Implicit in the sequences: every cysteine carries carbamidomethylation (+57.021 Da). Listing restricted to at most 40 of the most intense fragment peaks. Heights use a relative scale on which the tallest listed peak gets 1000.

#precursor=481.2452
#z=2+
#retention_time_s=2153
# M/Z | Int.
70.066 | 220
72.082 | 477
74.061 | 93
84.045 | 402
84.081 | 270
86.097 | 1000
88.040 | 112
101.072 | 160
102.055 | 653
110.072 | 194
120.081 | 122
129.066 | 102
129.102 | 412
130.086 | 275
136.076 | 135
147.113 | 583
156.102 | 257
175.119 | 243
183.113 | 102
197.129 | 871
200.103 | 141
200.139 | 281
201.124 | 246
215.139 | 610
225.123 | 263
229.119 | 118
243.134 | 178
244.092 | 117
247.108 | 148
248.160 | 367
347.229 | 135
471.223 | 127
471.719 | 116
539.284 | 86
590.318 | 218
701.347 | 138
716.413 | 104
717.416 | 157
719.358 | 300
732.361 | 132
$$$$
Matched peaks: 72.082 V immonium, 74.061 T immonium, 84.045 E-H2O immonium, 84.081 K-NH3 immonium, 86.097 L/I immonium, 102.055 a1, 129.102 y1-H2O, 130.086 y1-NH3, 147.113 y1, 183.113 int VT-H2O, 201.124 int VT, 215.139 a2, 225.123 b2-H2O, 229.119 int EV, 243.134 b2, 244.092 int EN, 248.160 y2, 347.229 y3, 590.318 y5, 701.347 y6-H2O, 719.358 y6
Rank 1: ELENEVTK - almost certain, 99%
Formula: C40H68N10O17
Monoisotopic mass: 960.4764 Da
Precursor mass error: -0.6 ppm
Share of listed intensity explained: 65%
Bond coverage: 5 of 7
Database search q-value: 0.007
From protein: Bone marrow stromal antigen 2 (Bst2, Q8R2Q8)
Residues the ladder does not order: E1-L2, N4-E5

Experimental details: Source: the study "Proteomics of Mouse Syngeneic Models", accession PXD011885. This sample is of Mus musculus origin. Lysis in 100 mM sodium carbonate; 20,000 g pellet as membrane fraction solubilised in RIPA; FASP digestion with trypsin/LysC; nano-LC C18 EASY-Spray column on Q Exactive, label-free (LFQ). Recorded for this sample: strain: EMT6; tumor type: breast cancer; extract: membrane-enriched fraction. Peptides were produced with trypsin as the protease. The instrument was Q Exactive, and the fragmentation method was HCD.